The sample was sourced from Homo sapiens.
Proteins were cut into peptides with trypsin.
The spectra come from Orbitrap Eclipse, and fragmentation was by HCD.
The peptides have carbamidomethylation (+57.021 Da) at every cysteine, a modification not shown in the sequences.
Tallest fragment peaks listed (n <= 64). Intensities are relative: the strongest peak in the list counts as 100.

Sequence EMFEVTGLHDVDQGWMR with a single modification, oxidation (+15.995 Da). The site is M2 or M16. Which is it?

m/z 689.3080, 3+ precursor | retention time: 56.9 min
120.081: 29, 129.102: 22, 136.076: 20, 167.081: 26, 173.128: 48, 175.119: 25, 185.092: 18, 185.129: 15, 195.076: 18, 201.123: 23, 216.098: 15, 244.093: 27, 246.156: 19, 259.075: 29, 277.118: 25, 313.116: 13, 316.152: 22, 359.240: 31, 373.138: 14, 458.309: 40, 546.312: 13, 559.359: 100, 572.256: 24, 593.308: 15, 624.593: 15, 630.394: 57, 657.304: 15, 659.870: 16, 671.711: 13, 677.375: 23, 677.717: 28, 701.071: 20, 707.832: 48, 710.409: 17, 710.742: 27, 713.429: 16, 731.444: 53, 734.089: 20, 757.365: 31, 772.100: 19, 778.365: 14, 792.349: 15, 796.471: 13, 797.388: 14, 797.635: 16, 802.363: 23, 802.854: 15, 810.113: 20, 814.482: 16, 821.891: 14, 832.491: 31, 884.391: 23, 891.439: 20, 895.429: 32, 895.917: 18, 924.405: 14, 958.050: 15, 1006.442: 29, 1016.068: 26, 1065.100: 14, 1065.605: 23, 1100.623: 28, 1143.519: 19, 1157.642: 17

The signal assigned to y12^2+ at 707.832, y13^2+ at 757.365 and y15^2+ at 895.429 is compatible with M2 and not with M16. Site = M2; peptide = EM[Oxidation]FEVTGLHDVDQGWMR.

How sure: 99%
Fragment annotation: [(707.83, "y12^2+"), (895.43, "y15^2+"), (757.37, "y13^2+"), (120.08, "immonium F"), (259.08, "b2-H2O"), (1006.44, "y8"), (175.12, "y1"), (572.26, "y9^2+"), (1143.52, "y9"), (657.30, "y11^2+"), (792.35, "y6"), (821.89, "y14^2+")]